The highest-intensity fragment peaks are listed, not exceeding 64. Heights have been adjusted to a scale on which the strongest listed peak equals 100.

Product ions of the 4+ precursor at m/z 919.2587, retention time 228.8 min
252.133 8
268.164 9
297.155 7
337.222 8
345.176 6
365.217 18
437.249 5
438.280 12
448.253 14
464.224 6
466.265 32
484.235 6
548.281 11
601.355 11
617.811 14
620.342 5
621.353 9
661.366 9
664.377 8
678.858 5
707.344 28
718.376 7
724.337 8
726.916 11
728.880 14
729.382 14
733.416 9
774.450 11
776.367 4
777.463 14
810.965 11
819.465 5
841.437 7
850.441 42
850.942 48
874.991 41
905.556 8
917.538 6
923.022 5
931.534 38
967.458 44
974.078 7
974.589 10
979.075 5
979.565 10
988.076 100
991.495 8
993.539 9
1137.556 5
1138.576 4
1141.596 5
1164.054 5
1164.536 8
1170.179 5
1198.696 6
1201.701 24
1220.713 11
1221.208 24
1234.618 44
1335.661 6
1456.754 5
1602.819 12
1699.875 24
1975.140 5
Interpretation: RPALPEIKPAQPPGPAQILPPGLTPGLPYPHQTPQ (confidence 99%)
Explained intensity: 80% | Protein: Serrate RNA effector molecule homolog (SRRT, Q9BXP5) | Location: 759-793 | Protein's organism: Homo sapiens | Neutral mass: 3673.006 Da
Peak identities: 252.13: internal PPG, 268.16: internal PGL, 297.16: internal PAQ, 345.18: y3, 365.22: internal LPPG, 438.28: b4, 464.22: internal PHQT, 466.27: internal PPGLT, 484.24: y8++, 548.28: internal PAQPPG, 601.36: b11++, 617.81: y11++, 621.35: b18+++, 664.38: b6, 707.34: y6, 724.34: internal PYPHQT, 726.92: b14++, 777.46: b7, 810.97: b16++, 841.44: y16-H2O++, 850.44: y16++, 850.94: y16++ isotope, 874.99: b17++, 905.56: b8, 923.02: b18-NH3++, 931.53: b18++, 967.46: y8, 979.08: b19-H2O++, 979.57: b19-NH3++, 988.08: b19++, 1137.56: y10, 1170.18: b23++, 1201.70: b11, 1220.71: b24++, 1221.21: b24++ isotope, 1234.62: y11, 1335.66: y12, 1602.82: y15, 1699.88: y16, 1975.14: b19

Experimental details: Sample organism: Homo sapiens. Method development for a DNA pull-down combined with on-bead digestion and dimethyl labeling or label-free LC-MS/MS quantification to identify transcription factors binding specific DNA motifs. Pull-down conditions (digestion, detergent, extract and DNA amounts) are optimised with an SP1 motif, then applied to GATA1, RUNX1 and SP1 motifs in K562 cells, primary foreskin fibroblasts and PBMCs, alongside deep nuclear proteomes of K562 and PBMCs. Sample conditions: strain: K562; treatment: none (nuclear proteome); extract: nuclear extract, FASP digest; method: label-free, SAX fractionation; fraction: SAX pH 8. For these spectra the fragmentation method was HCD.